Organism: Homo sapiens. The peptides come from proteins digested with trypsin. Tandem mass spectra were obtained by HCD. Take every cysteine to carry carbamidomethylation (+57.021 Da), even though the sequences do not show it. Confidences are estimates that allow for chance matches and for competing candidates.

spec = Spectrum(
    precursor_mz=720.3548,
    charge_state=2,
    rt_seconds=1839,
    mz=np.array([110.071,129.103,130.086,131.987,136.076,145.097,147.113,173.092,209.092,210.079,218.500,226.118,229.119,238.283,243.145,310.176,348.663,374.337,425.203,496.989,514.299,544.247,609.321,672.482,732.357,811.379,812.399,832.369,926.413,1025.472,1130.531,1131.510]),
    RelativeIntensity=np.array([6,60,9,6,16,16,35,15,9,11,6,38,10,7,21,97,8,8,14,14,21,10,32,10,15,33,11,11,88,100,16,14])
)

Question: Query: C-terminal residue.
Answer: It is lysine (K).

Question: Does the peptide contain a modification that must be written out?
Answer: No modification to report.

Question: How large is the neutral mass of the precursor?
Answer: (m/z − 1.00728) × 2 = 1438.695 Da.

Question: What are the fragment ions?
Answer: 147.113 y1 | 310.176 y2 | 425.203 y3 | 609.321 y5 | 811.379 y7 | 926.413 y8 | 1025.472 y9 | 173.092 b2 | 514.299 b5 | 1130.531 b11 | 129.103 y1-H2O | 130.086 y1-NH3 | 145.097 a2 | 229.119 int(DL) | 243.145 int(NK) | 136.076 immonium Y

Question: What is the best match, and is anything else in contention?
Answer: TANKVDSDLADYK
Probability: 0.99

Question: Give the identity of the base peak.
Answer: Identity of m/z 1025.472: y9 - the last 9 residues (VDSDLADYK), charge 1+.

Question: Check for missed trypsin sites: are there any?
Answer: Yes, 1: after K4.

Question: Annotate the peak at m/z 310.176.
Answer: The signal at m/z 310.176 is annotated y2: the last 2 residues (YK), charge 1+.